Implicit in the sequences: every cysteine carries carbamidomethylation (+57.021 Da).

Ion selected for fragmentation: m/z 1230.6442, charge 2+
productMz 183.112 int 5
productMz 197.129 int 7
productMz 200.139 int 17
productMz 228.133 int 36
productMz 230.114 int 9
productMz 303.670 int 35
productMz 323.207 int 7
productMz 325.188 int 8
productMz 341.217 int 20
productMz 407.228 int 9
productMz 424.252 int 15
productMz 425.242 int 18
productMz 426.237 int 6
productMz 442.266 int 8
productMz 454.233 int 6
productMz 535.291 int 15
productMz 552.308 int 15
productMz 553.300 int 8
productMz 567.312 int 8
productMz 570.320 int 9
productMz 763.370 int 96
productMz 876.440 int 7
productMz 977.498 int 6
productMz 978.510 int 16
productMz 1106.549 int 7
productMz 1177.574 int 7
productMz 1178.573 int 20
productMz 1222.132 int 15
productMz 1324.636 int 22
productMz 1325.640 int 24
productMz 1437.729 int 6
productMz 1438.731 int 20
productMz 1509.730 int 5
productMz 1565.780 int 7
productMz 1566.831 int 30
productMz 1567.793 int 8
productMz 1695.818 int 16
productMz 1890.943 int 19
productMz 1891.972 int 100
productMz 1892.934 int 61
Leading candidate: QVLTQPVEGAIFAETIPFNETR
Estimated probability: 99%
Mods: none
Formula: C111H174N28O35
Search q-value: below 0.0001
Peak identities:
| m/z | ion |
|---|---|
| 763.37 | y_6 |
| 876.44 | y_7 |
| 977.50 | y_8 |
| 1106.55 | y_9 |
| 1177.57 | y_10 |
| 1324.64 | y_11 |
| 1437.73 | y_12 |
| 1565.78 | y_14 |
| 1890.94 | y_17 |
| 228.13 | b_2 |
| 341.22 | b_3 |
| 442.27 | b_4 |
| 570.32 | b_5 |
| 323.21 | b_3-H2O |
| 424.25 | b_4-H2O |
| 425.24 | b_4-NH3 |
| 552.31 | b_5-H2O |
| 553.30 | b_5-NH3 |
| 1567.79 | b_15-NH3 |
| 200.14 | a_2 |
| 1222.13 | precursor-NH3++ |
| 197.13 | int. PV |
| 230.11 | int. TQ |
| 567.31 | int. PVEGAI |
| 1325.64 | y_11 isotope |

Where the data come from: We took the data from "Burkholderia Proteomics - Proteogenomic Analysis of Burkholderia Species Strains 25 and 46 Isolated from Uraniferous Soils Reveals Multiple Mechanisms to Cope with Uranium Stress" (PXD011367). Sampled organism(s): Burkholderia sp. H5.7(2011). Experimental condition: strain: SRS-46; genome: SAMN08567954; material: cells; treatment: uranyl nitrate; dose: 1000 µM uranium; time: 1 day; medium: 4 M medium with 0.04% yeast extract. The protease used was trypsin. Acquisition was done on Q Exactive.